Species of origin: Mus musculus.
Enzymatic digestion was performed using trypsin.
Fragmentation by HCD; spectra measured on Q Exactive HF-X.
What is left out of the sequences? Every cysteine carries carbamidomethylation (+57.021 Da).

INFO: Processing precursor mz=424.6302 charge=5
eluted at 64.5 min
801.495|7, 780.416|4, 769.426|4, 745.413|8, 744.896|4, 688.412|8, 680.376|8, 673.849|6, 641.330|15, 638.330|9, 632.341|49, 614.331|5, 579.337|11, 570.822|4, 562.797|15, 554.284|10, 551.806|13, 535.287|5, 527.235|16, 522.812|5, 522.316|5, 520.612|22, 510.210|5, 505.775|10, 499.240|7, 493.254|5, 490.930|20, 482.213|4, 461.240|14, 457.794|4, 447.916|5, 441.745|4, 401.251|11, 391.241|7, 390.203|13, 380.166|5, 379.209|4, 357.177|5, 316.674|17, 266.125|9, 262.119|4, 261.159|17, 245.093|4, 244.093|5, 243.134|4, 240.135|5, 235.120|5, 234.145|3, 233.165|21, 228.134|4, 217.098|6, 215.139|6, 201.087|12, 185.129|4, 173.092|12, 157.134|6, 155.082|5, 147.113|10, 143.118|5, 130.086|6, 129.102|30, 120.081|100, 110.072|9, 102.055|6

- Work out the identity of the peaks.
  imm(E) (102.06) | imm(H) (110.07) | imm(F) (120.08) | y1-H2O (129.10) | y1-NH3 (130.09) | y1 (147.11) | a2 (233.17) | y2 (234.15) | b2 (261.16) | b3 (390.20) | b4 (461.24) | y13³⁺ (520.61) | y9²⁺ (551.81) | y5 (641.33) | y11²⁺ (680.38) | y12²⁺ (744.90) | y6 (769.43) | y13²⁺ (780.42)

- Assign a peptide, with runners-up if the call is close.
  FLEAVAEEKPHVKPYFSK
Posterior probability: 99%

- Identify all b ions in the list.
  b2, b3 and b4.

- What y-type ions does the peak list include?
  y1, y2, y5, y6, y9, y11, y12 and y13.